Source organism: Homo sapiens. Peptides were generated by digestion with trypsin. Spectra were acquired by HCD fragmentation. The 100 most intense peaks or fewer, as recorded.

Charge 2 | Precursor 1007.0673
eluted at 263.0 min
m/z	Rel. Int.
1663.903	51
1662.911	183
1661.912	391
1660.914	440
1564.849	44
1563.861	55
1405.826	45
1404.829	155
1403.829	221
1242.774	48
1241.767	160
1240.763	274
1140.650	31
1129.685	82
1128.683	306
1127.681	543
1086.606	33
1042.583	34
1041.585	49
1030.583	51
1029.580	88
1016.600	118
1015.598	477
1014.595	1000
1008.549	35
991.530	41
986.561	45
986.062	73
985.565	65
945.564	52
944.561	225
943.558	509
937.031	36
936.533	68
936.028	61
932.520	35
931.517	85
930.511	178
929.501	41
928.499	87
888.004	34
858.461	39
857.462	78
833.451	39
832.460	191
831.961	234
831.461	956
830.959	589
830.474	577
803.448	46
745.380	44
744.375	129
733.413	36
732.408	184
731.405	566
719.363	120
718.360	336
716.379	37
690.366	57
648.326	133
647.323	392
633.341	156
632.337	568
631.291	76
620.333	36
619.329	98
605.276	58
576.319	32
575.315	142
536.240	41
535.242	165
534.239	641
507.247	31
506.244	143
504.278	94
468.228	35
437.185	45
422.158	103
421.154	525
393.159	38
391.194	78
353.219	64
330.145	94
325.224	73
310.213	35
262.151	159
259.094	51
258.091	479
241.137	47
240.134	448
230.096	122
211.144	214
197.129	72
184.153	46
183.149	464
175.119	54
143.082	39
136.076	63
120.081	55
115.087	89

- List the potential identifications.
  (+43.01)-VPIPC(+57.02)YLIALVVGALESR, very strong, 99%

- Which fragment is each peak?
  115.09 -> a1 | 136.08 -> Y immonium | 143.08 -> b1 | 175.12 -> y1 | 183.15 -> internal-PI-CO | 184.15 -> internal-PI-CO 13C | 211.14 -> internal-PI | 230.10 -> internal-PC(+57.02)-CO | 240.13 -> b2 | 241.14 -> b2 13C | 258.09 -> internal-PC(+57.02) | 259.09 -> internal-PC(+57.02) 13C | 262.15 -> y2 | 325.22 -> a3 | 353.22 -> b3 | 391.19 -> y3 | 421.15 -> internal-PC(+57.02)Y | 422.16 -> internal-PC(+57.02)Y 13C | 437.19 -> internal-C(+57.02)YL | 468.23 -> internal-PIPC(+57.02) | 504.28 -> y4 | 534.24 -> internal-IPC(+57.02)Y | 535.24 -> internal-IPC(+57.02)Y 13C | 536.24 -> internal-IPC(+57.02)Y 13C2 | 575.32 -> y5 | 576.32 -> y5 13C | 631.29 -> internal-PIPC(+57.02)Y | 632.34 -> y6 | 633.34 -> y6 13C | 647.32 -> internal-PC(+57.02)YLI | 648.33 -> internal-PC(+57.02)YLI 13C | 718.36 -> internal-PC(+57.02)YLIA | 719.36 -> internal-PC(+57.02)YLIA 13C | 731.41 -> y7 | 732.41 -> y7 13C | 733.41 -> y7 13C2 | 744.38 -> internal-PIPC(+57.02)YL | 745.38 -> internal-PIPC(+57.02)YL 13C | 830.47 -> y8 | 830.96 -> y15²⁺ | 831.46 -> y15²⁺ 13C | 831.96 -> y15²⁺ 13C2 | 832.46 -> y15²⁺ 13C3 | 936.03 -> y17²⁺ | 936.53 -> y17²⁺ 13C | 937.03 -> y17²⁺ 13C2 | 943.56 -> y9 | 944.56 -> y9 13C | 945.56 -> y9 13C2 | 1014.60 -> y10 | 1015.60 -> y10 13C | 1016.60 -> y10 13C2 | 1127.68 -> y11 | 1128.68 -> y11 13C | 1129.69 -> y11 13C2 | 1240.76 -> y12 | 1241.77 -> y12 13C | 1242.77 -> y12 13C2 | 1403.83 -> y13 | 1404.83 -> y13 13C | 1405.83 -> y13 13C2 | 1563.86 -> y14 | 1660.91 -> y15 | 1661.91 -> y15 13C | 1662.91 -> y15 13C2 | 1663.90 -> y15 13C3

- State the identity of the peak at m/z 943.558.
  The ion y9 accounts for m/z 943.558: the last 9 residues (LVVGALESR), charge 1+.

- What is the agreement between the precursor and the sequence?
  Theoretical m/z = 1007.0637, thus error = +3.6 ppm.

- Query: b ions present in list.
  b1, b2 and b3.

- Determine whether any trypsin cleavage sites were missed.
  No, none.